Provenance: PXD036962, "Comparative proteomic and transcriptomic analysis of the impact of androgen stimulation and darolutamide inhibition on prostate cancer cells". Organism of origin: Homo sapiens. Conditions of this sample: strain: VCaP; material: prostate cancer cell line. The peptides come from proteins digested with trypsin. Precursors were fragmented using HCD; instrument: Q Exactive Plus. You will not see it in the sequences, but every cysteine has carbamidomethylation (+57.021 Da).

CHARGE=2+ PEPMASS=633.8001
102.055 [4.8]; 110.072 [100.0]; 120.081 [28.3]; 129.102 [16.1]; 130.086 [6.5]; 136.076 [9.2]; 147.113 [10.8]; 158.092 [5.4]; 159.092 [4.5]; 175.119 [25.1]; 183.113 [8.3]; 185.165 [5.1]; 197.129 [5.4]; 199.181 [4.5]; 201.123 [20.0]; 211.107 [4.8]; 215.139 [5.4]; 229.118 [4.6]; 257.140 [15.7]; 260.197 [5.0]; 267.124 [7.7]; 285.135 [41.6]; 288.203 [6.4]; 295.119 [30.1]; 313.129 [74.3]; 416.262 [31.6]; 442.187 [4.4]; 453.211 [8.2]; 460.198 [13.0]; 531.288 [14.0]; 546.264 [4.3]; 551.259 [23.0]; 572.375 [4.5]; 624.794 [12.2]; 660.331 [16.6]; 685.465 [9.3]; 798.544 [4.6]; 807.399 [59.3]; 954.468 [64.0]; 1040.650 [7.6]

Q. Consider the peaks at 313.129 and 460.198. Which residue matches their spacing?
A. Observed 147.069, residue mass 147.068, matched to phenylalanine (F).

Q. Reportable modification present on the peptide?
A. Reportable modification: yes; formylation on the N-terminus.

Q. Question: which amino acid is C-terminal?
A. It is arginine (R).

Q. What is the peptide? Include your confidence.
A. (+27.99)-FHFFEDQLR
Confidence: high
Also possible: none close

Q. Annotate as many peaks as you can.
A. 175.119 = y(1) +R, 288.203 = y(2) +L, 416.262 = y(3) +Q, 531.288 = y(4) +D, 660.331 = y(5) +E, 807.399 = y(6) +F, 954.468 = y(7) +F, 546.264 = y(8)^2 +H, 313.129 = b(2) +(+27.99)-FH, 460.198 = b(3) +F, 158.092 = y(1)-17, 257.140 = y(4)-18^2, 295.119 = b(2)-18, 442.187 = b(3)-18, 285.135 = a(2), 624.794 = p-18^2, 102.055 = imm(E), 110.072 = imm(H), 120.081 = imm(F)

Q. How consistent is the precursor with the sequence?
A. The m/z calculates to 633.7987, so the error is +2.1 ppm.

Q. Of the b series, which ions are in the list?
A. b2 and b3.

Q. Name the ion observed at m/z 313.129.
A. m/z 313.129 is identified as b(2), representing the first 2 residues (FH), charge 1+.